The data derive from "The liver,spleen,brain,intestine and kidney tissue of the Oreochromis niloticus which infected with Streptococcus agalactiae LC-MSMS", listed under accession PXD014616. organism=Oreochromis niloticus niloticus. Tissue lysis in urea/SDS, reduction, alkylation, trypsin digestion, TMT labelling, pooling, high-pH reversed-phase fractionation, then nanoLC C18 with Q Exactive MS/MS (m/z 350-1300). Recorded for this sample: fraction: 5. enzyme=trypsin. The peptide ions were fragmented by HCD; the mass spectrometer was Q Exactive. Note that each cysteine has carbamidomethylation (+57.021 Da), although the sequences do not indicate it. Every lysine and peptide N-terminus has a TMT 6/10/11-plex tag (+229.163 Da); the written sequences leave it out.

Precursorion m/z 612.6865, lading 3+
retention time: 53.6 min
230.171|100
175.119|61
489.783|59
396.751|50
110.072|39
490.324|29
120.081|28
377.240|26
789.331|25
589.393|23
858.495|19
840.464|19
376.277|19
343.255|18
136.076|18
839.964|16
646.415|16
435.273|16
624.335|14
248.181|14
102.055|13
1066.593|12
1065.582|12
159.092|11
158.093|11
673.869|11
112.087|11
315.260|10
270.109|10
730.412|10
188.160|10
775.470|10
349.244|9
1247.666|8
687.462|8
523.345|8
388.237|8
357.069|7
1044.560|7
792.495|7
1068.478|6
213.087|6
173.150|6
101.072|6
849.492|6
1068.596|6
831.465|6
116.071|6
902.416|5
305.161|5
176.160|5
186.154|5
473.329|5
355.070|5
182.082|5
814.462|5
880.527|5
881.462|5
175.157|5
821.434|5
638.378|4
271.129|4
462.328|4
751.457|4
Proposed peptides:
- FLVGPDGEPYKR, 99%
Elemental formula: C80[13C]8H136N18[15N]2O22
Intensity explained: 62%
Bond coverage: 7 of 11
Residues whose order the peaks leave open: P5-D6, G7-E8, P9-K11
Peaks accounted for: E immonium at 102.055 | R-17 immonium at 112.087 | F immonium at 120.081 | Y immonium at 136.076 | y1-17 at 158.093 | y1 at 175.119 | internal PD at 213.087 | intact tag at 230.171 | internal GPD at 270.109 | a1 at 349.244 | b1 at 377.240 | y4-17^2 at 388.237 | y4^2 at 396.751 | a2 at 462.328 | y6^2 at 489.783 | b2 at 490.324 | b3 at 589.393 | y9^2 at 624.335 | b4 at 646.415 | y10^2 at 673.869 | y11^2 at 730.412 | y4-17 at 775.470 | y4 at 792.495 | b11^2 at 831.465 | b6 at 858.495 | b8 at 1044.560 | y9 at 1247.666